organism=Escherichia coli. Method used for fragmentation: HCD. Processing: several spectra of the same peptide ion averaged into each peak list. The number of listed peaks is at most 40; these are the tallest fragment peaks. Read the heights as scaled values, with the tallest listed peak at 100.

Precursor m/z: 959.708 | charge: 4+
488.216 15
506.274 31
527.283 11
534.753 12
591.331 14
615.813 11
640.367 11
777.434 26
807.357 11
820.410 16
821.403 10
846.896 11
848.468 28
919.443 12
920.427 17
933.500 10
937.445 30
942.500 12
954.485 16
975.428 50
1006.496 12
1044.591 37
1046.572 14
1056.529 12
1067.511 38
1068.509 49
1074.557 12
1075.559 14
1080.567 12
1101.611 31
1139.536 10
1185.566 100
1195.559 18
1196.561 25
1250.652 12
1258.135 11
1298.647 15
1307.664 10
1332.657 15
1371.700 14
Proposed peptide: WVDSITEAWAMDN[Deamidated]DAPKPYQAGTWGPVASVAMITR (toss-up, 55%)
Peak assignments: 591.331 is y5, 777.434 is y7, 848.468 is y8, 1044.591 is y10, 1101.611 is y11, 488.216 is b4